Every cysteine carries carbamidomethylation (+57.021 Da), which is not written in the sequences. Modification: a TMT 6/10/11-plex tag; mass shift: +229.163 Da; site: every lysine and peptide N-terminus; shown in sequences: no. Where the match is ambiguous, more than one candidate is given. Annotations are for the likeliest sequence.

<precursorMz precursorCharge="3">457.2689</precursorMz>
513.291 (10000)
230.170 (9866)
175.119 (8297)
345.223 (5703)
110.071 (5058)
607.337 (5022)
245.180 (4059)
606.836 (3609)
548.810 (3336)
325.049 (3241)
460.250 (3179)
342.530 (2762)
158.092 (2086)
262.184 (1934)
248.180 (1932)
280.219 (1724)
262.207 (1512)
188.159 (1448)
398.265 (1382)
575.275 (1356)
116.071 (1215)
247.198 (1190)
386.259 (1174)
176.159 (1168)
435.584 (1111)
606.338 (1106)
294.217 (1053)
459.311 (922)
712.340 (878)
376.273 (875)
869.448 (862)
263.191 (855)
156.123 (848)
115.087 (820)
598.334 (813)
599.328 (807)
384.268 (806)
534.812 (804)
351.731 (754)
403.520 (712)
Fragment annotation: {"175.119": "y1 +R", "345.223": "y3 +AV", "460.250": "y4 +D", "575.275": "y5 +D", "712.340": "y6 +H", "294.217": "b1++ +K", "398.265": "b3++ +AH", "513.291": "b5++ +DD", "548.810": "b6++ +A", "158.092": "y1-NH3", "110.071": "H immonium", "230.170": "intact tag"}
Peptide: KAHDDAVR
Probability correct: 0.99
Alternative assignments: n/a
Calculated mass: 1368.7879 Da
Matched intensity: 54%
Backbone bonds with an ion: 7 of 7
Order taken from the database: none

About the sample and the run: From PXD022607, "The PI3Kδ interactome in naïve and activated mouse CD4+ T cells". The sample originates from Mus musculus. The sample: material: CD4+ T cell blasts; extract: streptavidin affinity purification; mixed: p110δ-AviTag vs control pull-down, unstimulated vs TCR-stimulated. Proteins were proteolysed with trypsin. Fragmentation by HCD; spectra measured on Q Exactive Plus.